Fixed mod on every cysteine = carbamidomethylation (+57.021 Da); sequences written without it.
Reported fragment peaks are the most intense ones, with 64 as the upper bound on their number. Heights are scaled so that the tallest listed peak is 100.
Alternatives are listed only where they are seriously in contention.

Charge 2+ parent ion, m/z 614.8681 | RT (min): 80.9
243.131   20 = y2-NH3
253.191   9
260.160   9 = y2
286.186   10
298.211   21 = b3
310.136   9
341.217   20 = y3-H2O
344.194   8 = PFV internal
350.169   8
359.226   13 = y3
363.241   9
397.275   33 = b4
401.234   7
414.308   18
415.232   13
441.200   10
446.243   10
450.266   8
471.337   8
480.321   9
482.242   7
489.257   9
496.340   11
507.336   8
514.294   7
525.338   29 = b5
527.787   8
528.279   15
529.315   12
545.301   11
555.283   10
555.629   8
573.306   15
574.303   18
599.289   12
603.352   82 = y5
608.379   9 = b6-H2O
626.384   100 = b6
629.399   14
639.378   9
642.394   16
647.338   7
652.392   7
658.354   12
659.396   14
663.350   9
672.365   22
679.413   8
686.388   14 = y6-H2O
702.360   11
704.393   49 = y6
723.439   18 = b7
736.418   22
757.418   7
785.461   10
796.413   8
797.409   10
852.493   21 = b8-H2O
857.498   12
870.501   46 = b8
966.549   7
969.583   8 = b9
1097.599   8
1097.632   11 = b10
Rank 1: AIIVQTPFVQI
ID confidence: 99%
Lower-ranked matches: n/a
Elemental formula: C59H97N13O15 | Bonds covered: 8 of 10 | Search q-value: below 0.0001 | Protein match: Aminomethyltransferase (gcvT, A5FBH2) | Order taken from the database: A1-I3

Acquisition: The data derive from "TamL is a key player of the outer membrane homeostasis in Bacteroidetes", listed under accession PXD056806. Species of origin: Flavobacterium johnsoniae. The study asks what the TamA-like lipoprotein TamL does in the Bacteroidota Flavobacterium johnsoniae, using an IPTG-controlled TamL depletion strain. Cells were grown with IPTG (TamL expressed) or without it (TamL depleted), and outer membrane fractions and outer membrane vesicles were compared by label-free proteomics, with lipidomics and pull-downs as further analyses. Conditions of this sample: medium: CYE medium. Proteins were cut into peptides with trypsin. Acquired on timsTOF Pro.